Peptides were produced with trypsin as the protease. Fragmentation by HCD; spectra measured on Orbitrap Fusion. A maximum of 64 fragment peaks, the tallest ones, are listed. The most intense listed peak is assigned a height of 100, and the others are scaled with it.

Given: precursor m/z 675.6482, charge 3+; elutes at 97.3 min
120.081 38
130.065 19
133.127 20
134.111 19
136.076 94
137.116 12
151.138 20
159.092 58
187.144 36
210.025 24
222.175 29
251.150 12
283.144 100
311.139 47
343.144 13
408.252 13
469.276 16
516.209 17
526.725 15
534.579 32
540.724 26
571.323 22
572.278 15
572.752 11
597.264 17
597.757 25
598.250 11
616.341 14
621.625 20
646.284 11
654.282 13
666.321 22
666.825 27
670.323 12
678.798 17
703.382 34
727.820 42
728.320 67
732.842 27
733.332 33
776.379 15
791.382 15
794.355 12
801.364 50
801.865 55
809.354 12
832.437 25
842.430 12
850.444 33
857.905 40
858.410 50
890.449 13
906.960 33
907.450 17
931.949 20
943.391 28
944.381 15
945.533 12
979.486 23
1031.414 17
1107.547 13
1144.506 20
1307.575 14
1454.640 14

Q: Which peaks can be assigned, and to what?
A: 120.081 is F immonium; 133.127 is y1-H2O; 134.111 is y1-NH3; 136.076 is Y immonium; 151.138 is y1; 159.092 is W immonium; 222.175 is y2; 283.144 is a2; 311.139 is b2; 408.252 is y3; 534.579 is y13^3; 571.323 is y4; 666.321 is y11-H2O^2; 666.825 is y11-H2O^2 M+1; 727.820 is b12^2; 728.320 is b12^2 M+1; 732.842 is y12^2; 801.364 is y13^2; 801.865 is y13^2 M+1; 809.354 is b13^2; 842.430 is y7; 857.905 is y14^2; 858.410 is y14^2 M+1; 1454.640 is b12

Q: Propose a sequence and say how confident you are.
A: YFLHDDR(+6)DDGVDYWAK(+4)
How sure: confident